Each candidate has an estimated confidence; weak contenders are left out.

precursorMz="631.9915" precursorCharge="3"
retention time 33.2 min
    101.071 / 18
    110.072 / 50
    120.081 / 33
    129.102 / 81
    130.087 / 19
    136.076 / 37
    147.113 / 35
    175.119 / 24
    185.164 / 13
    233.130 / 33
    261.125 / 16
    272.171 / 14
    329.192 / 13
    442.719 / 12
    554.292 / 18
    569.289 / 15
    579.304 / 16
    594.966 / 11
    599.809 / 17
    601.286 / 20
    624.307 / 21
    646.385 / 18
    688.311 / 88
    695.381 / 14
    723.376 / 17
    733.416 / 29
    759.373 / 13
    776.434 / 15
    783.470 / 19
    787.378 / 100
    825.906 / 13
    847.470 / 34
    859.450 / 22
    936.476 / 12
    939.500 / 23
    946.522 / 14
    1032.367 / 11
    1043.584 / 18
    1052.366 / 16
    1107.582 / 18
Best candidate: RPM(+15.99)ASEVPYASGM(+15.99)PIKK
Match probability: 90%
Competing matches: -
Modified residues: oxidation on M3 and oxidation on M13; Molecular formula: C82H136N22O25S2; Precursor error: +2.0 ppm; Bond coverage: 6 of 16; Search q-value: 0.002; Neutral mass: 1892.953 Da
Ions assigned:
ion	m/z
y1	147.113
y7	776.434
y8	847.470
y10	1107.582
y10^2	554.292
b6	688.311
b7	787.378
b8^2	442.719
y1-H2O	129.102
y1-NH3	130.087
y8-CH4SO	783.470
y10-CH4SO	1043.584
b6-CH4SO	624.307
b7-CH4SO	723.376
immonium Y	136.076

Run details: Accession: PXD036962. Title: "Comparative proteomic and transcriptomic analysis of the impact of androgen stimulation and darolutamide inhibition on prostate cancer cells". Taxon: Homo sapiens. Experimental condition: strain: VCaP; material: prostate cancer cell line. Proteolytic enzyme: trypsin. Fragmentation was carried out by HCD, with Q Exactive Plus as the instrument.